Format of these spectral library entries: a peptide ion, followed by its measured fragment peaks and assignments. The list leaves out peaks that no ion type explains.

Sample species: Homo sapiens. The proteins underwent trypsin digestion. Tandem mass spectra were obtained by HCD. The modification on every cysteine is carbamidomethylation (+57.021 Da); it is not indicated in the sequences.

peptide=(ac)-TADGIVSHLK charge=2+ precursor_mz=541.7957
	130.086: 20 [y1-NH3]
	143.118: 10 [internal GI-CO]
	147.113: 36 [y1]
	171.113: 7 [internal GI]
	187.072: 7 [internal AD]
	187.108: 100 [a2]
	197.092: 41 [b2-H2O]
	197.103: 6 [internal SH-CO]
	215.103: 32 [b2]
	225.098: 23 [internal SH]
	244.093: 6 [internal ADG]
	251.150: 17 [internal HL]
	260.197: 13 [y2]
	286.140: 9 [internal DGI]
	306.156: 10 [internal VSH-H2O]
	312.119: 12 [b3-H2O]
	324.167: 22 [internal VSH]
	330.130: 18 [b3]
	338.182: 16 [internal SHL]
	369.141: 8 [b4-H2O]
	387.151: 17 [b4]
	397.256: 30 [y3]
	437.251: 13 [internal IVSH]
	466.277: 10 [y4-H2O]
	484.288: 43 [y4]
	583.357: 45 [y5]
	696.441: 6 [y6]
	753.462: 35 [y7]
	868.489: 60 [y8]
	939.525: 15 [y9]
Probability correct: 0.99

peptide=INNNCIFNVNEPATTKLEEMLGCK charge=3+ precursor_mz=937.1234
	120.082: 16 [imm F]
	129.103: 10 [y1-H2O]
	133.044: 8 [imm C(cam)]
	147.114: 7 [y1]
	200.140: 7 [a2]
	211.110: 9 [b2-NH3]
	228.136: 36 [b2]
	229.095: 24 [internal NN]
	262.121: 10 [internal FN]
	307.144: 11 [y2]
	342.180: 13 [b3]
	364.167: 25 [y3]
	389.126: 10 [internal NNC]
	439.196: 9 [b4-NH3]
	456.224: 19 [b4]
	477.253: 9 [y4]
	599.227: 16 [b5-NH3]
	608.295: 8 [y5]
	616.253: 17 [b5]
	712.316: 8 [b6-NH3]
	737.338: 10 [y6]
	739.378: 43 [y13^2+]
	803.901: 8 [y14^2+]
	804.403: 9 [y14^2+ 13C]
	860.921: 25 [y15^2+]
	861.423: 33 [y15^2+ 13C]
	866.384: 14 [y7]
	910.452: 20 [y16^2+]
	931.449: 11 [prec-NH3^3+]
	967.477: 28 [y17^2+]
	967.980: 41 [y17^2+ 13C]
	979.465: 17 [y8]
	1041.016: 57 [y18^2+]
	1041.515: 100 [y18^2+ 13C]
	1089.546: 8 [y9-H2O]
	1097.558: 31 [y19^2+]
	1177.571: 16 [y20^2+]
	1178.073: 26 [y20^2+ 13C]
	1208.600: 9 [y10]
	1291.620: 13 [y22^2+]
	1309.672: 7 [y11]
	1477.750: 36 [y13]
	1478.748: 39 [y13 13C]
	1720.844: 9 [y15]
Probability correct: 0.99

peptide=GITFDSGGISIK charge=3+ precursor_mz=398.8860
	120.081: 45 [imm F]
	129.103: 14 [y1-H2O]
	130.087: 15 [y1-NH3]
	143.118: 100 [a2]
	147.113: 32 [y1]
	171.113: 19 [b2]
	173.129: 15 [internal IS-CO]
	183.113: 1 [internal IS-H2O]
	201.124: 8 [internal IS]
	215.141: 2 [internal IT]
	221.129: 72 [internal TF-CO]
	235.108: 2 [internal FD-CO]
	244.165: 1 [a3]
	249.123: 13 [internal TF]
	254.150: 2 [b3-H2O]
	258.145: 2 [internal GIS]
	260.197: 8 [y2]
	263.103: 3 [internal FD]
	272.160: 6 [b3]
	315.165: 3 [internal SGGI]
	317.109: 2 [internal DSGG]
	347.230: 36 [y3]
	350.138: 1 [internal FDS]
	364.151: 10 [internal TFD]
	460.313: 7 [y4]
	517.337: 13 [y5]
	574.360: 13 [y6]
	661.396: 10 [y7]
	758.400: 8 [y8-H2O]
	776.417: 22 [y8]
Probability correct: 0.99

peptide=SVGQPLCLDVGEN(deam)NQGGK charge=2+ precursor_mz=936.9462
	101.071: 11 [imm Q]
	129.102: 16 [y1-H2O]
	147.113: 11 [y1]
	159.113: 68 [a2]
	183.150: 20 [internal PL-CO]
	186.087: 19 [internal GQ]
	187.108: 100 [b2]
	204.135: 10 [y2]
	211.144: 11 [internal PL]
	244.130: 5 [b3]
	261.156: 60 [y3]
	344.193: 5 [a4]
	354.177: 6 [b4-H2O]
	371.174: 22 [internal PLC]
	372.186: 32 [b4]
	389.215: 5 [y4]
	484.263: 5 [internal PLCL]
	503.257: 42 [y5]
	582.324: 4 [b6]
	618.284: 34 [y6]
	742.353: 12 [b7]
	747.330: 16 [y7]
	751.353: 88 [y14^2+]
	804.349: 59 [y8]
	806.875: 16 [y15-NH3^2+]
	903.422: 29 [y9]
	1018.446: 41 [y10]
	1131.526: 27 [y11]
	1291.554: 30 [y12]
	1483.669: 5 [y14-H2O]
	1501.704: 64 [y14]
Probability correct: 0.98